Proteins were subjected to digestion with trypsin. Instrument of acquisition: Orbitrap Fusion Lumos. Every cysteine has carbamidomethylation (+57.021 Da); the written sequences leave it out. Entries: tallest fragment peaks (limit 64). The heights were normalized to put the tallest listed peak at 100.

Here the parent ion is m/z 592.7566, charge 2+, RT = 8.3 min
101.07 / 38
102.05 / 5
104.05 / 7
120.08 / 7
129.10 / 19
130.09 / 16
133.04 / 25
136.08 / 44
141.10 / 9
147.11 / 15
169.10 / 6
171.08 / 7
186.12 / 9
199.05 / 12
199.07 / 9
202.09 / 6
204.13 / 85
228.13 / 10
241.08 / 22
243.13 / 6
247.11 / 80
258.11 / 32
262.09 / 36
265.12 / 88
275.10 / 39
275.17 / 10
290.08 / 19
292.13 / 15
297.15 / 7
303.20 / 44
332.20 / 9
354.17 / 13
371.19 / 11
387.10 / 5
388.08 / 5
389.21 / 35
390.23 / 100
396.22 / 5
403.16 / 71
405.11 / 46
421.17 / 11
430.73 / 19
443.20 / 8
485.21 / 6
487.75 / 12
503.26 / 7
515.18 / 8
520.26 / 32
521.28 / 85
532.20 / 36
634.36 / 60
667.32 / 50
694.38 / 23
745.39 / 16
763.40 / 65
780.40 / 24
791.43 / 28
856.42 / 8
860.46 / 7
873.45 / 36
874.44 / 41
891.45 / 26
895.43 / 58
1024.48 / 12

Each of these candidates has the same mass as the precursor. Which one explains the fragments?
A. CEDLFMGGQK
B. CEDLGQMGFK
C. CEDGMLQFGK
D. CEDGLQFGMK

Choice A, CEDLFMGGQK.

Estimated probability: 99%
Peaks accounted for: 147.11 y1 | 275.17 y2 | 332.20 y3 | 389.21 y4 | 520.26 y5 | 667.32 y6 | 780.40 y7 | 895.43 y8 | 1024.48 y9 | 290.08 b2 | 405.11 b3 | 129.10 y1-H2O | 130.09 y1-NH3 | 387.10 b3-H2O | 133.04 a1 | 262.09 a2 | 101.07 Imm-Q | 102.05 Imm-E | 104.05 Imm-M | 120.08 Imm-F